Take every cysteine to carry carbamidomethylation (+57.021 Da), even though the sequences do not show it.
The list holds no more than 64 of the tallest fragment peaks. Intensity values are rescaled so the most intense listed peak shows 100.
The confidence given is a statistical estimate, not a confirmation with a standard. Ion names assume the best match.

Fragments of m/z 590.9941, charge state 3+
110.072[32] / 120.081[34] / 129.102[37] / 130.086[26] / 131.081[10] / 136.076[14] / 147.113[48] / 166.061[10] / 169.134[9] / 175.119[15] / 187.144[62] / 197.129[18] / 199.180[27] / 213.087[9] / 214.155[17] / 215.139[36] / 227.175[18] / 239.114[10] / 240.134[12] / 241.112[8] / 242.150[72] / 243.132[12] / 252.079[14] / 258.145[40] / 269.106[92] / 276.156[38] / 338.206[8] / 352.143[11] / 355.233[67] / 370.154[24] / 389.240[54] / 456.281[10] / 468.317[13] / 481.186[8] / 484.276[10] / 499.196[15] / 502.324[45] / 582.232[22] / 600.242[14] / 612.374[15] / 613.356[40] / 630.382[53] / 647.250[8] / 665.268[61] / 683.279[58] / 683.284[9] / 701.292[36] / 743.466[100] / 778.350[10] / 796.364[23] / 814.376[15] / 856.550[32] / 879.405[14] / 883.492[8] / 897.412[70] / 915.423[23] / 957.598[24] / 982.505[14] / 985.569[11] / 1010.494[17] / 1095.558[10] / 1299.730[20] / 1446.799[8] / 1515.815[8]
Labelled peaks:
| m/z | ion |
|---|---|
| 110.072 | imm H |
| 129.102 | y1-H2O |
| 130.086 | y1-NH3 |
| 147.113 | y1 |
| 187.144 | int(TL-CO) |
| 197.129 | int(TL-H2O) |
| 199.180 | int(LI-CO) |
| 214.155 | int(IQ-CO) |
| 215.139 | int(TL) |
| 227.175 | int(LI) |
| 239.114 | int(HT) |
| 241.112 | a2 |
| 242.150 | int(IQ) |
| 243.132 | int(LE) |
| 258.145 | y2-H2O |
| 269.106 | b2 |
| 276.156 | y2 |
| 352.143 | b3-H2O |
| 355.233 | int(LIQ) |
| 370.154 | b3 |
| 389.240 | y3 |
| 456.281 | int(TLIQ) |
| 468.317 | int(LIQI) |
| 481.186 | b4-H2O |
| 484.276 | int(QILE) |
| 499.196 | b4 |
| 502.324 | y4 |
| 582.232 | b5-H2O |
| 600.242 | b5 |
| 612.374 | y5-H2O |
| 613.356 | y5-NH3 |
| 630.382 | y5 |
| 683.284 | b6-H2O |
| 701.292 | b6 |
| 743.466 | y6 |
| 796.364 | b7-H2O |
| 814.376 | b7 |
| 856.550 | y7 |
| 897.412 | b8-H2O |
| 915.423 | b8 |
| 957.598 | y8 |
| 1010.494 | b9-H2O |
Ranking:
1) MHTETTLTLIQILEK | 99%
Monoisotopic mass: 1769.9597 Da; Share of listed intensity explained: 79%; Cleavages seen: 13 of 14; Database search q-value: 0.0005; Residues the ladder does not order: M1-H2

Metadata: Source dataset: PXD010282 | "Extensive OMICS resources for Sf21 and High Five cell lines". The study's record names Spodoptera frugiperda and Trichoplusia ni. Conditions of this sample: strain: Sf21; material: cells; extract: tryptic peptides, high pH reversed-phase prefractionated; method: MaxQuant Andromeda peak list, HCD FTMS. Proteolysis: trypsin. Fragments with a clear isotope pattern were recalculated as singly charged ions.